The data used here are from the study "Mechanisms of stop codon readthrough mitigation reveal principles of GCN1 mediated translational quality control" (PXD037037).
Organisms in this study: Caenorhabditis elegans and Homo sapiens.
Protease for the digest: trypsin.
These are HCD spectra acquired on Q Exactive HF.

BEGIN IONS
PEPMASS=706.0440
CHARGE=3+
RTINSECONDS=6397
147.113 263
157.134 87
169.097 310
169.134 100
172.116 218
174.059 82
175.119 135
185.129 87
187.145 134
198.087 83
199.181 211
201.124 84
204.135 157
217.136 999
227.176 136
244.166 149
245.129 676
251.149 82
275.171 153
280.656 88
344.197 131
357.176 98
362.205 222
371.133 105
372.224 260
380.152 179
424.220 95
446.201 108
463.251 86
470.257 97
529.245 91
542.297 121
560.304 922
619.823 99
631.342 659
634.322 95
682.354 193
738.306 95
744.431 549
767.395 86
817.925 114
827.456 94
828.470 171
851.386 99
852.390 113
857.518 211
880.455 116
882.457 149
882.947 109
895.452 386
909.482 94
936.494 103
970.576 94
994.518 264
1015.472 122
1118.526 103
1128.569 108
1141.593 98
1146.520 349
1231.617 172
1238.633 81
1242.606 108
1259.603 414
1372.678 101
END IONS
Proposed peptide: MLDSVDRGNSALIIAPTSAGK (99%)
Theoretical neutral mass: 2115.0994 Da
Share of listed intensity explained: 62%
Bond coverage: 11 of 20
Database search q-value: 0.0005
From protein: Uncharacterized helicase C28H8.3 (C28H8.3, Q09475)
Order not shown by the fragments: M1-L2, D3-A11
Assignments:
147.113: y_1
157.134: int(AL-CO)
169.097: int(AP)
185.129: int(AL)
199.181: int(LI-CO)
204.135: y_2
217.136: a_2
227.176: int(LI)
245.129: b_2
275.171: y_3
280.656: y_6(2+)
344.197: y_4-H2O
357.176: int(APTS)
362.205: y_4
463.251: y_5
529.245: b_10-H2O(2+)
542.297: y_6-H2O
560.304: y_6
631.342: y_7
744.431: y_8
857.518: y_9
936.494: y_19(2+)
970.576: y_10
1118.526: a_11
1146.520: b_11
1231.617: a_12
1259.603: b_12
1372.678: b_13